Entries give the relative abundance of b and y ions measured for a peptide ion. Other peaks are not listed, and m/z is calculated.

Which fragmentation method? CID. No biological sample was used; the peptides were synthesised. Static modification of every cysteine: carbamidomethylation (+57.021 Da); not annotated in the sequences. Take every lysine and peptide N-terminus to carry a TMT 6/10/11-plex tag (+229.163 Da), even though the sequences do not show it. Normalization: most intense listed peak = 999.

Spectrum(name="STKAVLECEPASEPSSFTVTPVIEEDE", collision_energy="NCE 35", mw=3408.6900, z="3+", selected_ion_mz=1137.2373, ms2=[(594.37, 10, "b7 2+"), (634.26, 10, "y5"), (738.91, 50, "b9 2+"), (822.96, 40, "b11 2+"), (830.38, 80, "y7"), (866.47, 30, "b12 2+"), (931.43, 609, "y8"), (1023.03, 20, "b15 2+"), (1030.49, 20, "y9"), (1058.70, 10, "b6"), (1066.55, 20, "b16 2+"), (1190.61, 40, "b18 2+"), (1240.14, 999, "b19 2+"), (1290.67, 220, "b20 2+"), (1388.73, 30, "b22 2+"), (1445.27, 30, "b23 2+"), (1509.79, 10, "b24 2+"), (1549.73, 30, "y14")])

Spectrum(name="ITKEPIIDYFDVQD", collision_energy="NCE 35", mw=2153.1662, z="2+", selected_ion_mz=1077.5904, ms2=[(343.25, 40, "b1"), (623.27, 20, "y5"), (627.42, 70, "b7 2+"), (684.93, 250, "b8 2+"), (766.46, 200, "b9 2+"), (786.33, 60, "y6"), (801.56, 70, "b3"), (839.99, 160, "b10 2+"), (855.94, 10, "y12 2+"), (897.51, 999, "b11 2+"), (901.36, 70, "y7"), (906.47, 30, "y13 2+"), (930.60, 250, "b4"), (947.04, 450, "b12 2+"), (1011.07, 310, "b13 2+"), (1014.44, 70, "y8"), (1027.66, 30, "b5"), (1127.53, 10, "y9"), (1140.74, 70, "b6"), (1224.58, 50, "y10"), (1253.82, 90, "b7"), (1368.85, 180, "b8"), (1531.91, 20, "b9"), (1678.98, 20, "b10"), (1794.01, 20, "b11"), (1811.93, 20, "y13"), (1893.08, 20, "b12")])

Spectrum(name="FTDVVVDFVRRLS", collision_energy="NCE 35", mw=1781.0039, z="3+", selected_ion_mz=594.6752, ms2=[(219.13, 20, "y2"), (315.71, 20, "y5 2+"), (375.24, 40, "y3"), (377.24, 50, "b1"), (389.24, 999, "y6 2+"), (446.75, 20, "y7 2+"), (478.29, 70, "b2"), (496.29, 40, "y8 2+"), (531.34, 10, "y4"), (545.82, 20, "y9 2+"), (595.36, 10, "y10 2+"), (652.87, 30, "y11 2+"), (692.38, 320, "b4"), (703.39, 80, "y12 2+"), (704.40, 80, "b10 2+"), (777.47, 120, "y6"), (782.45, 30, "b11 2+"), (791.45, 260, "b5"), (890.52, 30, "b6"), (892.50, 20, "y7"), (1005.55, 300, "b7")])

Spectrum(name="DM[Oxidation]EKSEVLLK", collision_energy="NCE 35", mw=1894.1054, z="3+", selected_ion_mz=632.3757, ms2=[(301.73, 38, "y3 2+"), (345.20, 307, "b1"), (376.28, 410, "y1"), (489.36, 525, "y2"), (492.23, 38, "b2"), (533.29, 192, "b5 2+"), (597.81, 999, "b6 2+"), (602.44, 500, "y3"), (621.28, 102, "b3"), (637.93, 423, "y7 2+"), (647.34, 269, "b7 2+"), (701.51, 500, "y4"), (702.45, 346, "y8 2+"), (703.88, 704, "b8 2+"), (760.43, 192, "b9 2+"), (775.97, 487, "y9 2+"), (830.55, 102, "y5"), (917.59, 128, "y6")])

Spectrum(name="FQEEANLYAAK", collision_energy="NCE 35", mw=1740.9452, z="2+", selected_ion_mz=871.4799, ms2=[(376.28, 999, "y1"), (377.24, 545, "b1"), (447.31, 545, "y2"), (505.30, 363, "b2"), (518.35, 636, "y3"), (619.33, 91, "y9 2+"), (634.34, 818, "b3"), (681.41, 908, "y4"), (763.38, 818, "b4"), (794.50, 545, "y5"), (834.42, 454, "b5"), (908.54, 545, "y6"), (948.46, 545, "b6"), (979.58, 818, "y7"), (1061.55, 636, "b7"), (1108.62, 545, "y8"), (1224.61, 726, "b8"), (1237.66, 272, "y9"), (1295.65, 363, "b9"), (1365.72, 636, "y10"), (1366.68, 818, "b10")])

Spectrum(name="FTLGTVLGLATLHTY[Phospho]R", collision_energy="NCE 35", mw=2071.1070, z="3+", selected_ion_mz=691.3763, ms2=[(328.63, 130, "y4 2+"), (377.24, 60, "b1"), (385.17, 40, "y5 2+"), (418.15, 90, "y2"), (435.70, 140, "y6 2+"), (471.22, 170, "y7 2+"), (478.29, 50, "b2"), (519.20, 500, "y3"), (527.76, 130, "y8 2+"), (556.27, 210, "y9 2+"), (591.37, 120, "b3"), (612.81, 240, "y10 2+"), (648.39, 120, "b4"), (656.26, 999, "y4"), (662.34, 80, "y11 2+"), (741.38, 30, "y13 2+"), (749.44, 370, "b5"), (769.34, 420, "y5"), (777.47, 190, "b13 2+"), (797.92, 20, "y14 2+"), (827.99, 110, "b14 2+"), (848.51, 689, "b6"), (870.39, 679, "y6"), (941.42, 509, "y7"), (949.50, 100, "b15 2+"), (961.59, 330, "b7"), (1018.61, 689, "b8"), (1054.51, 90, "y8"), (1111.53, 300, "y9"), (1131.70, 110, "b9"), (1202.73, 80, "b10"), (1224.61, 70, "y10"), (1303.78, 30, "b11"), (1416.87, 10, "b12")])

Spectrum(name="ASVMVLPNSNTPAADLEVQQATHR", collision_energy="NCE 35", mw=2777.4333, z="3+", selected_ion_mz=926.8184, ms2=[(301.21, 20, "b1"), (312.18, 20, "y2"), (388.24, 20, "b2"), (413.23, 100, "y3"), (484.26, 70, "y4"), (487.31, 70, "b3"), (541.29, 90, "y9 2+"), (598.80, 20, "y10 2+"), (618.35, 150, "b4"), (669.84, 10, "y12 2+"), (718.37, 440, "y13 2+"), (740.38, 180, "y6"), (768.89, 10, "y14 2+"), (825.91, 30, "y15 2+"), (830.50, 999, "b6"), (839.45, 160, "y7"), (968.49, 140, "y8"), (1031.52, 40, "y19 2+"), (1041.60, 80, "b8"), (1081.05, 20, "y20 2+"), (1081.57, 130, "y9"), (1128.63, 60, "b9"), (1146.57, 50, "y21 2+"), (1196.11, 20, "y22 2+"), (1196.60, 160, "y10"), (1242.67, 70, "b10"), (1267.64, 100, "y11"), (1338.68, 50, "y12"), (1343.72, 240, "b11"), (1435.73, 390, "y13"), (1511.81, 20, "b13"), (1536.78, 40, "y14"), (1582.85, 20, "b14"), (1650.82, 10, "y15"), (1697.87, 60, "b15"), (1948.95, 10, "y18")])

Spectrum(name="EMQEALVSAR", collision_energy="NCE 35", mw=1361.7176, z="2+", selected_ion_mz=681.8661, ms2=[(246.16, 30, "y2"), (333.19, 100, "y3"), (359.21, 519, "b1"), (432.26, 120, "y4"), (490.25, 310, "b2"), (545.34, 130, "y5"), (616.38, 839, "y6"), (618.31, 400, "b3"), (745.42, 270, "y7"), (747.35, 859, "b4"), (818.39, 959, "b5"), (873.48, 410, "y8"), (931.48, 999, "b6"), (1004.52, 869, "y9"), (1030.54, 679, "b7"), (1117.58, 200, "b8"), (1188.61, 140, "b9")])

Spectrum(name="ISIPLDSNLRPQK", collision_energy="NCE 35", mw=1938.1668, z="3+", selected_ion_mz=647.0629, ms2=[(301.20, 20, "y3 2+"), (343.25, 90, "b1"), (376.28, 80, "y1"), (430.29, 160, "b2"), (435.79, 30, "y5 2+"), (504.33, 20, "y2"), (536.33, 999, "y7 2+"), (543.37, 260, "b3"), (593.84, 50, "y8 2+"), (601.39, 320, "y3"), (640.42, 100, "b4"), (669.90, 110, "b10 2+"), (698.91, 559, "y10 2+"), (753.51, 40, "b5"), (755.45, 80, "y11 2+"), (757.49, 10, "y4"), (782.46, 30, "b12 2+"), (798.97, 440, "y12 2+"), (868.53, 420, "b6"), (870.57, 40, "y5"), (955.57, 10, "b7"), (1069.61, 20, "b8"), (1071.65, 20, "y7"), (1186.67, 10, "y8"), (1396.81, 40, "y10")])

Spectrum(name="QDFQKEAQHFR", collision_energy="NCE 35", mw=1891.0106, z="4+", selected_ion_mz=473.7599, ms2=[(175.12, 60, "y1"), (230.13, 470, "y3 2+"), (294.16, 30, "y4 2+"), (322.19, 230, "y2"), (329.67, 200, "y5 2+"), (358.23, 340, "b1"), (382.22, 70, "y7 3+"), (394.20, 40, "y6 2+"), (424.91, 50, "y8 3+"), (459.25, 609, "y3"), (512.27, 20, "y10 3+"), (524.28, 160, "b9 3+"), (553.32, 849, "b5 2+"), (572.82, 629, "y7 2+"), (573.31, 579, "b10 3+"), (587.30, 569, "y4"), (617.85, 999, "b6 2+"), (620.32, 430, "b3"), (636.85, 160, "y8 2+"), (653.36, 370, "b7 2+"), (658.34, 280, "y5"), (710.39, 10, "y9 2+"), (717.39, 310, "b8 2+"), (748.38, 40, "b4"), (767.90, 10, "y10 2+"), (787.38, 160, "y6")])

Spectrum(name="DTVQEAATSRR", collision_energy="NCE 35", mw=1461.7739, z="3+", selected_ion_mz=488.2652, ms2=[(175.12, 190, "y1"), (260.15, 30, "y4 2+"), (295.67, 60, "y5 2+"), (331.22, 999, "y2"), (345.20, 120, "b1"), (395.71, 40, "y7 2+"), (418.25, 70, "y3"), (446.24, 210, "b2"), (459.74, 60, "y8 2+"), (509.28, 20, "y9 2+"), (519.30, 130, "y4"), (545.31, 549, "b3"), (559.80, 410, "y10 2+"), (590.34, 140, "y5"), (644.84, 819, "b10 2+"), (661.37, 60, "y6"), (673.37, 320, "b4"), (790.42, 20, "y7"), (802.41, 410, "b5"), (873.45, 50, "b6"), (918.48, 10, "y8"), (944.49, 40, "b7"), (1045.54, 10, "b8")])

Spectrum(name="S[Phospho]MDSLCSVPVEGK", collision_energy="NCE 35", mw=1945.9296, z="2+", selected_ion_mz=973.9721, ms2=[(376.28, 70, "y1"), (397.17, 30, "b1"), (433.30, 140, "y2"), (562.34, 90, "y3"), (643.24, 220, "b3"), (661.41, 20, "y4"), (710.37, 20, "y11 2+"), (730.27, 50, "b4"), (758.46, 999, "y5"), (843.35, 50, "b5"), (857.53, 110, "y6"), (944.56, 160, "y7"), (1003.38, 70, "b6"), (1090.41, 10, "b7"), (1104.59, 130, "y8"), (1189.48, 60, "b8"), (1217.68, 70, "y9"), (1286.54, 60, "b9"), (1304.71, 310, "y10"), (1385.60, 30, "b10"), (1419.74, 40, "y11"), (1514.65, 60, "b11"), (1550.78, 40, "y12"), (1571.67, 10, "b12")])

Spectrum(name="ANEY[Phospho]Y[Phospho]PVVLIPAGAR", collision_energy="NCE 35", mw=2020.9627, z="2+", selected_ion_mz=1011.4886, ms2=[(301.21, 30, "b1"), (303.18, 20, "y3"), (374.21, 10, "y4"), (415.25, 100, "b2"), (471.27, 999, "y5"), (544.29, 100, "b3"), (584.35, 440, "y6"), (618.33, 10, "y11 2+"), (697.44, 430, "y7"), (787.32, 70, "b4"), (796.50, 350, "y8"), (804.37, 10, "y13 2+"), (861.39, 10, "y14 2+"), (895.57, 50, "y9"), (992.63, 230, "y10"), (1030.35, 220, "b5"), (1127.40, 10, "b6"), (1226.47, 190, "b7"), (1235.65, 70, "y11"), (1325.54, 350, "b8"), (1438.63, 400, "b9"), (1478.68, 80, "y12"), (1551.71, 609, "b10"), (1719.80, 20, "b12"), (1721.77, 70, "y14"), (1776.82, 10, "b13"), (1847.86, 40, "b14")])

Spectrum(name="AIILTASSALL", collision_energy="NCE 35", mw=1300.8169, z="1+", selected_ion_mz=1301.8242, ms2=[(414.29, 100, "b2"), (527.38, 170, "b3"), (640.46, 260, "b4"), (741.51, 210, "b5"), (775.46, 20, "y8"), (812.54, 310, "b6"), (888.54, 10, "y9"), (899.58, 180, "b7"), (986.61, 110, "b8"), (1001.62, 20, "y10"), (1057.65, 679, "b9"), (1170.73, 999, "b10")])